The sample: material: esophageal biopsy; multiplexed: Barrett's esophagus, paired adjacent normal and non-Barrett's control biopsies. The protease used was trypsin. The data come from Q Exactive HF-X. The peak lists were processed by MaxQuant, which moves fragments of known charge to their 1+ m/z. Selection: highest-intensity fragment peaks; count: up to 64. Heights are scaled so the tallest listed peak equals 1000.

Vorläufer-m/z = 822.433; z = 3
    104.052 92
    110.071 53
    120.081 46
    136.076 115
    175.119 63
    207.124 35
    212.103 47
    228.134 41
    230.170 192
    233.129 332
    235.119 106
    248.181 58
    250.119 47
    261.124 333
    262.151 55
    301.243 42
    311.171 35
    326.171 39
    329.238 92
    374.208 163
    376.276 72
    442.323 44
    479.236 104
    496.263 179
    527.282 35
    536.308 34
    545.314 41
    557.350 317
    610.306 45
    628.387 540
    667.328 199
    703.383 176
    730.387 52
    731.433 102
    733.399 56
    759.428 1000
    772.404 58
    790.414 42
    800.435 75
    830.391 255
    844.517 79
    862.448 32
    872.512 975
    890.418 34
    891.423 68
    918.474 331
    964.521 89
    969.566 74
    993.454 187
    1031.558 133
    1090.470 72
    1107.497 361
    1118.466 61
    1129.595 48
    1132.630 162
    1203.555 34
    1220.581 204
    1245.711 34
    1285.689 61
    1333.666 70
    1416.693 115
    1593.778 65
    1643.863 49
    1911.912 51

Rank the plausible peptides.
[+229.1629]-VLDAMLPYLINYYGNPHSR (0.99)

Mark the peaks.
immonium M	104.052
immonium H	110.071
immonium Y	136.076
y(1)+	175.119
internal PH-CO	207.124
internal NP	212.103
internal IN	228.134
tag ion	230.170
internal PY-CO	233.129
internal PH	235.119
internal PY	261.124
y(2)+	262.151
a(1)+	301.243
b(1)+	329.238
internal LPY	374.208
b(2)+	442.323
y(4)-NH3+	479.236
y(4)+	496.263
b(3)+	557.350
y(5)+	610.306
b(4)+	628.387
y(6)+	667.328
a(5)+	731.433
b(5)+	759.428
y(7)+	830.391
a(6)+	844.517
b(6)+	872.512
b(7)+	969.566
y(8)+	993.454
y(9)-NH3+	1090.470
y(9)+	1107.497
b(8)+	1132.630
y(10)-NH3+	1203.555
y(10)+	1220.581
b(9)+	1245.711
y(11)+	1333.666
y(13)+	1593.778